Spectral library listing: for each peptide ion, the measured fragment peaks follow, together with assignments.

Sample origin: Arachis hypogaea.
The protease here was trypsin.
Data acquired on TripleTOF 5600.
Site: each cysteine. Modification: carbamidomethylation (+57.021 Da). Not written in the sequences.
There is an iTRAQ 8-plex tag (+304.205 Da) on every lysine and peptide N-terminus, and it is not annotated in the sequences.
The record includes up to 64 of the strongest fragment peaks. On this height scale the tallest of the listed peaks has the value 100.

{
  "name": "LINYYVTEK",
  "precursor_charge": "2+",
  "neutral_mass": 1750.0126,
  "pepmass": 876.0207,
  "moz": [136.077, 141.092, 143.100, 145.105, 147.106, 150.084, 160.095, 163.107, 181.121, 191.098, 201.184, 203.185, 205.196, 219.193, 255.090, 259.091, 267.140, 269.150, 305.218, 369.197, 388.289, 390.307, 391.234, 418.292, 418.313, 419.252, 427.204, 445.211, 451.303, 451.325, 531.386, 532.342, 549.344, 580.350, 617.434, 645.396, 645.421, 645.446, 677.323, 681.393, 681.424, 759.513, 777.447, 780.471, 808.500, 809.482, 867.510, 943.541, 943.580, 971.541, 971.572, 1058.614, 1070.625, 1220.630, 1220.685, 1275.747, 1333.695, 1333.799, 1363.778, 1446.761, 1446.801, 1446.855, 1447.822, 1751.061],
  "abundance": [13.1, 17.2, 19.3, 18.5, 10.1, 7.0, 8.1, 21.2, 7.1, 7.1, 32.4, 12.1, 7.0, 33.0, 9.1, 13.1, 10.4, 11.0, 12.1, 7.6, 10.1, 13.0, 9.3, 52.2, 29.9, 12.3, 7.6, 7.1, 19.2, 37.5, 32.5, 12.1, 7.3, 9.6, 9.1, 13.2, 30.5, 19.2, 7.2, 8.1, 13.0, 11.3, 13.0, 7.6, 17.3, 7.0, 13.1, 13.1, 14.1, 17.2, 11.1, 8.6, 8.1, 12.1, 21.2, 17.4, 18.3, 8.0, 7.1, 12.1, 15.2, 15.2, 27.4, 100.0],
  "ann": ["imm(Y)", "", "", "", "", "", "", "", "", "", "", "", "", "", "", "", "", "", "", "", "", "a1", "", "b1", "", "", "", "", "", "y1", "b2", "", "", "y2", "a3", "", "b3", "", "", "", "", "", "", "y4", "b4", "", "parent-NH3²⁺", "y5", "", "b5", "", "", "b6", "y7", "", "", "", "", "", "", "", "", "", ""]
}
How sure: confident

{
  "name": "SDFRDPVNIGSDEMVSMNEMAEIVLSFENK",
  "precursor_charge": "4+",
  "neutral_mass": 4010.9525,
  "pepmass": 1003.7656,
  "moz": [104.053, 141.098, 143.110, 145.101, 201.182, 203.182, 205.191, 207.111, 219.191, 244.094, 259.093, 375.139, 429.198, 451.316, 462.162, 507.275, 565.342, 565.361, 694.397, 694.424, 804.387, 804.422, 810.039, 841.453, 841.476, 841.504, 868.897, 868.932, 869.416, 920.451, 925.454, 925.482, 928.473, 928.499, 928.522, 928.541, 984.446, 1018.460, 1018.496, 1027.475, 1041.578, 1041.614, 1121.580, 1121.603, 1140.618, 1214.558, 1215.084, 1235.619, 1348.701, 1380.122, 1380.605, 1492.761, 1589.772, 1608.815, 1708.804, 1867.846, 1867.912, 1966.960, 2036.942, 2054.010, 2299.123, 2429.122, 2430.061, 2559.100],
  "abundance": [16.1, 14.6, 12.9, 12.9, 43.2, 14.2, 17.2, 14.8, 20.5, 22.6, 33.9, 28.9, 12.4, 44.6, 18.7, 53.7, 24.2, 30.8, 30.8, 16.0, 35.8, 24.8, 28.9, 27.4, 36.7, 13.0, 44.2, 100.0, 52.5, 14.2, 34.0, 25.3, 38.9, 59.1, 31.2, 18.5, 21.1, 22.5, 30.3, 19.8, 45.0, 16.7, 13.7, 13.4, 12.9, 34.6, 14.8, 53.6, 43.0, 24.7, 14.8, 14.3, 17.2, 26.6, 14.6, 98.3, 50.9, 94.8, 33.7, 22.7, 17.8, 24.6, 12.6, 18.8],
  "ann": ["imm(M)", "", "", "", "", "", "", "", "", "int. NE", "", "", "", "y1", "int. SMNE", "b2", "", "y2", "y3", "", "b12²⁺", "", "", "", "y4", "", "", "b13²⁺", "", "", "b14-H2O²⁺", "b5", "", "y5", "", "", "", "", "b16-H2O²⁺", "b16²⁺", "y6", "", "b7", "", "", "b19²⁺", "", "b8", "b9", "b22²⁺", "", "b11", "b12-H2O", "", "", "", "b14", "b15", "b16-NH3", "b16", "", "", "", "b20"]
}
How sure: confident

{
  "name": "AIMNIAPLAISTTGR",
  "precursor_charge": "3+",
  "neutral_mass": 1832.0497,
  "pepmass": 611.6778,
  "moz": [104.052, 110.070, 132.084, 136.076, 141.098, 143.101, 145.099, 147.112, 157.131, 163.110, 169.096, 175.119, 183.149, 201.179, 211.144, 215.114, 219.189, 246.093, 255.087, 259.085, 259.096, 266.101, 282.181, 305.207, 348.248, 353.221, 375.243, 376.249, 383.160, 385.164, 385.181, 395.262, 418.291, 451.318, 461.332, 489.330, 521.260, 521.282, 562.346, 620.363, 620.389, 634.347, 687.379, 705.384, 706.413, 734.397, 734.414, 734.445, 818.443, 818.478, 819.508, 847.480, 847.526, 897.515, 915.478, 915.514, 915.545, 915.575, 918.527, 918.550, 986.573, 1029.621, 1089.589, 1295.679],
  "abundance": [7.7, 10.6, 6.3, 16.2, 7.0, 13.0, 13.9, 10.5, 7.0, 6.6, 7.0, 17.1, 36.5, 24.6, 28.1, 8.9, 10.9, 8.1, 9.8, 6.4, 10.6, 13.3, 34.2, 14.3, 6.6, 6.7, 10.2, 73.0, 23.5, 10.5, 7.7, 9.4, 6.7, 15.1, 14.7, 64.0, 21.4, 9.5, 7.8, 41.7, 7.4, 27.7, 6.9, 40.7, 16.9, 34.3, 91.8, 13.5, 10.5, 11.9, 9.1, 13.3, 7.1, 7.4, 14.1, 100.0, 35.4, 19.5, 11.9, 7.0, 13.6, 7.6, 12.9, 6.7],
  "ann": ["imm(M)", "", "", "", "", "", "", "", "", "", "int. AP", "y1", "int. PL-CO", "", "int. PL", "y2-NH3", "", "", "", "", "", "", "int. IAP", "", "a1", "", "", "b1", "", "", "", "int. IAPL", "", "", "a2", "b2", "y5", "", "", "b3", "", "y6", "y7-H2O", "y7", "a4", "", "b4", "", "", "y8", "", "b5", "", "y9-H2O", "", "y9", "", "", "", "b6", "y10", "", "", ""]
}
How sure: confident

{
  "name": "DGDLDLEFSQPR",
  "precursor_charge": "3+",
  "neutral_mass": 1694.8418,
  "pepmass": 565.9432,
  "moz": [110.072, 136.077, 139.085, 141.096, 143.102, 145.102, 147.107, 153.105, 155.081, 160.087, 163.106, 175.119, 201.120, 201.181, 203.183, 205.188, 219.192, 221.195, 223.200, 229.098, 255.143, 270.105, 272.174, 273.162, 305.207, 376.280, 388.278, 400.236, 404.273, 404.288, 420.231, 424.188, 451.314, 477.251, 487.260, 517.356, 517.376, 518.354, 543.291, 581.369, 592.281, 592.304, 605.354, 634.296, 634.324, 634.345, 702.399, 705.385, 745.353, 759.430, 763.344, 763.379, 766.443, 820.380, 820.407, 820.429, 857.461, 876.440, 877.458, 991.491, 1062.518, 1132.706, 1169.650, 1198.649],
  "abundance": [11.9, 32.9, 10.0, 22.3, 23.4, 35.8, 18.2, 20.9, 9.9, 8.1, 10.5, 13.8, 9.5, 50.0, 16.6, 16.1, 37.1, 10.5, 10.5, 15.2, 30.9, 13.8, 21.0, 10.5, 40.4, 12.4, 7.7, 9.9, 100.0, 45.7, 31.8, 11.5, 76.4, 10.4, 40.5, 15.2, 13.3, 16.2, 8.3, 7.8, 73.9, 12.7, 8.0, 7.7, 41.6, 31.8, 23.4, 16.3, 8.6, 8.6, 8.1, 47.6, 8.0, 58.5, 53.2, 10.8, 10.5, 11.4, 7.8, 8.0, 8.5, 18.0, 9.1, 11.5],
  "ann": ["", "", "", "", "", "", "", "", "", "", "", "y1", "", "", "", "", "", "", "", "", "y2-NH3", "", "y2", "", "", "", "", "y3", "", "", "", "", "", "", "y4", "", "", "", "", "", "b3", "", "", "", "y5", "", "", "b4", "y6-H2O", "", "", "y6", "", "", "b5", "", "", "y7", "", "y8", "b7", "", "", ""]
}
How sure: confident